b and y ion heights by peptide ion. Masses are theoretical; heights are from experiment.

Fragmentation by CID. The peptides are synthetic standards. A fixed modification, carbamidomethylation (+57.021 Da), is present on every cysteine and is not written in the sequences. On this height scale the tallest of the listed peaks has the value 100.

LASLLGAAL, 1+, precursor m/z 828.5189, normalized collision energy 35
331.20	3	y4
385.24	7	b4
444.28	11	y5
498.33	18	b5
555.35	12	b6
557.37	11	y6
626.39	74	b7
644.40	7	y7
697.42	100	b8
715.43	4	y8

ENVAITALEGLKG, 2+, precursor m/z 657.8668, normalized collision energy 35
204.13	9	y2
244.09	3	b2
317.22	2	y3
343.16	8	b3
344.21	2	y7++
374.24	12	y4
414.20	16	b4
503.28	16	y5
527.28	34	b5
593.35	5	y12++
616.37	18	y6
620.35	7	b12++
628.33	12	b6
687.40	24	y7
699.37	9	b7
788.45	100	y8
812.45	12	b8
901.54	42	y9
941.49	13	b9
972.57	26	y10
998.52	5	b10
1071.64	3	y11
1111.60	44	b11

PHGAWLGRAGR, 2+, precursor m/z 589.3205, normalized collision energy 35
175.12	9	y1
232.14	4	y2
235.12	59	b2
258.65	3	y5++
275.13	3	b5++
292.14	6	b3
303.18	13	y3
315.20	1	y6++
331.67	4	b6++
360.18	9	b7++
363.18	10	b4
408.24	4	y7++
438.24	4	b8++
443.75	6	y8++
459.28	47	y4
472.26	63	y9++
473.75	13	b9++
502.26	37	b10++
516.30	94	y5
540.79	100	y10++
549.26	24	b5
629.38	25	y6
662.34	18	b6
719.36	3	b7
815.46	21	y7
875.46	13	b8
886.50	12	y8
943.52	75	y9
946.50	6	b9
1003.52	32	b10

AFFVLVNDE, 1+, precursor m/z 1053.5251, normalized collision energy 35
366.18	6	b3
377.13	3	y3
465.25	17	b4
476.20	4	y4
578.33	53	b5
589.28	17	y5
677.40	100	b6
688.35	11	y6
791.45	19	b7
835.42	13	y7
906.47	53	b8
982.49	2	y8

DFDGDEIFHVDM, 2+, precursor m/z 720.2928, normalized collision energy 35
263.10	18	b2
265.09	5	y2
378.13	6	b3
435.15	5	b4
501.21	54	y4
550.18	14	b5
589.25	11	y10++
645.77	100	b11++
648.28	57	y5
679.22	19	b6
761.37	32	y6
792.30	31	b7
890.41	23	y7
939.37	36	b8
1005.43	8	y8
1062.46	20	y9
1076.43	19	b9
1175.50	39	b10
1177.48	65	y10
1290.53	10	b11

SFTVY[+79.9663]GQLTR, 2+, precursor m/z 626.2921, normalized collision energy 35
235.11	5	b2
276.17	9	y2
336.16	8	b3
389.25	10	y3
435.22	3	b4
458.72	6	y7++
509.24	100	y8++
517.31	3	y4
574.33	30	y5
582.78	2	y9++
678.25	10	b5
735.27	1	b6
817.36	53	y6
863.33	3	b7
916.43	20	y7
976.42	6	b8
1017.48	19	y8
1077.47	3	b9

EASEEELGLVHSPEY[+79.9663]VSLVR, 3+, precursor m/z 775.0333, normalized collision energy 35
274.19	3	y2
288.12	1	b3
387.27	3	y3
417.16	12	b4
473.23	3	y7++
474.30	13	y4
521.75	12	y8++
546.20	3	b5
565.27	11	y9++
573.37	10	y5
597.79	3	b11++
633.80	73	y10++
641.30	5	b12++
675.25	10	b6
683.33	79	y11++
689.83	5	b13++
739.87	47	y12++
754.35	41	b14++
768.38	36	y13++
788.33	5	b7
816.40	10	y6
824.93	100	y14++
845.35	7	b8
875.86	4	b15++
889.45	57	y15++
925.40	2	b16++
945.44	43	y7
953.97	62	y16++
958.44	6	b9
968.91	1	b17++
1018.49	15	y17++
1025.46	3	b18++
1042.50	24	y8
1057.50	5	b10
1062.01	70	y18++
1074.99	4	b19++
1097.53	3	y19++
1129.53	16	y9
1194.56	1	b11
1266.59	2	y10
1281.60	2	b12
1378.65	2	b13

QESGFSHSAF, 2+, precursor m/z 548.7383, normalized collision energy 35
166.09	65	y1
237.12	13	y2
258.11	29	b2
324.16	26	y3
345.14	6	b3
348.16	97	y6++
376.67	10	y7++
387.16	3	b7++
402.16	61	b4
420.19	61	y8++
430.68	10	b8++
461.21	23	y4
466.20	100	b9++
484.71	6	y9++
695.31	23	y6
752.34	32	y7
773.32	10	b7
839.37	77	y8
860.35	6	b8
931.39	19	b9

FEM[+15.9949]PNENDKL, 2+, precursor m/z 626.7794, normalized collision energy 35
260.20	4	y2
277.12	15	b2
366.68	2	y6++
375.22	3	y3
415.21	2	y7++
424.15	38	b3
489.27	46	y4
553.25	5	y9++
561.23	5	b9++
618.31	13	y5
635.25	2	b5
732.35	2	y6
764.29	8	b6
829.41	100	y7
878.33	4	b7
976.44	39	y8
993.36	9	b8
1105.48	1	y9

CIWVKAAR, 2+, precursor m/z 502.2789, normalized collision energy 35
175.12	4	y1
246.16	54	y2
274.12	20	b2
317.19	16	y3
365.72	37	y6++
415.22	2	b7++
422.26	6	y7++
445.29	33	y4
460.20	26	b3
544.36	33	y5
559.27	10	b4
730.44	100	y6
758.40	2	b6
829.44	4	b7